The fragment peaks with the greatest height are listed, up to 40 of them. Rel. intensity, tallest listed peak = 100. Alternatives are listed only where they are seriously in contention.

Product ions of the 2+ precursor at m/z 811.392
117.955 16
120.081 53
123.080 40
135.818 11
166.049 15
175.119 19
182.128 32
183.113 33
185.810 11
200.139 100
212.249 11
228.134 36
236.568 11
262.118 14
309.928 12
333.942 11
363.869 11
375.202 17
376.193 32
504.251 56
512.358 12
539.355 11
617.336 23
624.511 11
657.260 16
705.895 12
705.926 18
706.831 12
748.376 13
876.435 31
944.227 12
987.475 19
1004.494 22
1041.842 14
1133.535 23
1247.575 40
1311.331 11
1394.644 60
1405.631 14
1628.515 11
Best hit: QVFNEQQMIQSNR
Confidence: very high
Competing matches: -
Mods: none
Formula: C67H108N22O23S
Share of listed intensity explained: 58%
Backbone bonds with an ion: 10 of 12
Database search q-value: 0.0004
Source protein: Photosystem I-associated linker protein CpcL (cpcL, P74625)
Residues the ladder does not order: Q1-V2, S11-N12
Assigned peaks: Imm-F = 120.08, y1 = 175.12, a2 = 200.14, b2 = 228.13, int. FN = 262.12, b3 = 375.20, y3 = 376.19, y4 = 504.25, y5 = 617.34, y6 = 748.38, y7 = 876.44, y8 = 1004.49, y9 = 1133.54, y10 = 1247.58, y11 = 1394.64

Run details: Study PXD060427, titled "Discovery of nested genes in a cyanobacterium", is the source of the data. Source species: Synechocystis sp. PCC 6803. Sample conditions: strain: PCC 6803 wild type; material: cells; genotype: wild type carrying rhamnose-inducible FLAG-tagged protein plasmid; medium: CD medium, high-density cultivation; time: 24 h after rhamnose induction; extract: anti-FLAG co-immunoprecipitation eluate. Enzymatic digestion was performed using trypsin. For these measurements the instrument was Q Exactive HF. Fragment peaks have been charge-reduced to 1+ wherever their charge could be determined.